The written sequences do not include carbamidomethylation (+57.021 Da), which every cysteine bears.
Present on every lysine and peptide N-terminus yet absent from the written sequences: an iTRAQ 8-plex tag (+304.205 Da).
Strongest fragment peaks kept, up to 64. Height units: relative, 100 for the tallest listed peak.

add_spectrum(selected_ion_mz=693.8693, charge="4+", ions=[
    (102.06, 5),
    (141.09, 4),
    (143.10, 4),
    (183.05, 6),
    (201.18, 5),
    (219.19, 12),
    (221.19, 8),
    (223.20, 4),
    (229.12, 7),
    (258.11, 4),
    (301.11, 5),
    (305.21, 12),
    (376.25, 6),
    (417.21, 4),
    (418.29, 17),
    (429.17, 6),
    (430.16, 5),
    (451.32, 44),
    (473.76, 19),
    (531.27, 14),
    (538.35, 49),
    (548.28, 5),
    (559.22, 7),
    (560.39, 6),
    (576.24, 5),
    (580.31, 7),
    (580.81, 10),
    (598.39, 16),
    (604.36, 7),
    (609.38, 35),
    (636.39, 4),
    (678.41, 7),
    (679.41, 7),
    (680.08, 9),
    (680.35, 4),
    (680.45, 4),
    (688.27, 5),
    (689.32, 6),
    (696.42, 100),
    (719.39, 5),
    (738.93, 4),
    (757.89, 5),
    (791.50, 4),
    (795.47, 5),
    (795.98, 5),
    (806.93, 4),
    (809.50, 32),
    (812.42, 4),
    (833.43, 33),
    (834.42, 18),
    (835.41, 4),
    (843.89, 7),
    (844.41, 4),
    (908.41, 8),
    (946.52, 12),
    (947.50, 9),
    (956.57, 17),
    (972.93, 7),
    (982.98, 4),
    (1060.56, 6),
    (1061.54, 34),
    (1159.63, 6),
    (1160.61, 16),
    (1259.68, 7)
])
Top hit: LGEDNIN[+0.9840]VVEGNEQFISASK (98%)
Modifications: deamidation on N7
Elemental formula: C106[13C]14H194N30[15N]2O42
Precursor mass error: +1.5 ppm
Intensity explained: 63%
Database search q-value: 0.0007
Protein match: Serine protease 1 (PRSS1, P00760)
Location: 73-92
Measured neutral mass: 2771.448 Da
Stretches of unproven order: G2-E3, E10-Q14
Identified fragments: 102.06: imm(E) | 229.12: internal IN[+0.9840] | 258.11: internal EQ | 301.11: internal EGN | 305.21: intact tag | 418.29: b1 | 429.17: internal GNEQ | 430.16: internal EGNE | 451.32: y1 | 538.35: y2 | 604.36: b3 | 609.38: y3 | 678.41: y4-H2O | 696.42: y4 | 719.39: b4 | 791.50: y5-H2O | 806.93: y12++ | 809.50: y5 | 833.43: b5 | 946.52: b6 | 956.57: y6 | 1061.54: b7 | 1160.61: b8 | 1259.68: b9

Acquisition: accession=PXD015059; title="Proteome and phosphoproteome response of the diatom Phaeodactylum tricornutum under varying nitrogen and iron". In terms of species, the sample is from Phaeodactylum tricornutum. The sample: material: cells. Protease for the digest: trypsin. The mass spectrometer used for acquisition was LTQ Orbitrap Velos.